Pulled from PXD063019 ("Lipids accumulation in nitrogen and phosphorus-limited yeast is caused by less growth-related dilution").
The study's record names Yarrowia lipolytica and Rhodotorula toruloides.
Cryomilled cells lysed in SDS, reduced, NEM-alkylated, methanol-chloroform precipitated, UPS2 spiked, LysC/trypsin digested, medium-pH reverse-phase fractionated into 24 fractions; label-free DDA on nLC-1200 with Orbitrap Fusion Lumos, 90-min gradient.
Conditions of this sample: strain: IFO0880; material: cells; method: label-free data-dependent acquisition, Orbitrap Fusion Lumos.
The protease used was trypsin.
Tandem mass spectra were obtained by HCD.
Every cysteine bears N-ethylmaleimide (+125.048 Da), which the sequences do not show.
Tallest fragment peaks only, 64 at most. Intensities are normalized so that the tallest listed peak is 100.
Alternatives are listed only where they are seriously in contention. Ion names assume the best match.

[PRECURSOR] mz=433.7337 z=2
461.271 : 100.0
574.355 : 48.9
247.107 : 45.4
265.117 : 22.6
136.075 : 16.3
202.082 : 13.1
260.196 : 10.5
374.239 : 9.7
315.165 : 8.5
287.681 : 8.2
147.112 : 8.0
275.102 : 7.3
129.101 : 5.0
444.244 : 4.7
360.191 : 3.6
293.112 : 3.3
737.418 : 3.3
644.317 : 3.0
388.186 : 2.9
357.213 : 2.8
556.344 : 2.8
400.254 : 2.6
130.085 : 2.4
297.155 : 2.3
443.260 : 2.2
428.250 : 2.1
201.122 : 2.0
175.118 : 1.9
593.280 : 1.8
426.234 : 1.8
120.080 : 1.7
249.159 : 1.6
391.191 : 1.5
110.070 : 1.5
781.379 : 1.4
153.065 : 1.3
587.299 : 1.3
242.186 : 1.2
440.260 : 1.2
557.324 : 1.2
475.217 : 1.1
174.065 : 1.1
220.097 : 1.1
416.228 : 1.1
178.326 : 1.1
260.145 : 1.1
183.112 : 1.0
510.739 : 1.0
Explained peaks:
* 461.271 = y4
* 574.355 = y5
* 265.117 = a2
* 136.075 = imm. Y
* 202.082 = int(SN)
* 260.196 = y2
* 374.239 = y3
* 315.165 = int(ISN)
* 287.681 = y5++
* 147.112 = y1
* 275.102 = b2-H2O
* 129.101 = y1-H2O
* 444.244 = y4-NH3
* 293.112 = b2
* 737.418 = y6
* 388.186 = b3-H2O
* 357.213 = y3-NH3
* 556.344 = y5-H2O
* 130.085 = y1-NH3
* 297.155 = int(ISN-H2O)
* 443.260 = y4-H2O
* 428.250 = int(ISNL)
* 201.122 = int(IS)
* 242.186 = y2-H2O
* 557.324 = y5-NH3
* 475.217 = b4-H2O
* 183.112 = int(IS-H2O)
Leading candidate: EYISNLK [0.99]
Modifications: none
Theoretical neutral mass: 865.4545 Da
Error: -1.9 ppm
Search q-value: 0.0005
Observed mass: 865.453 Da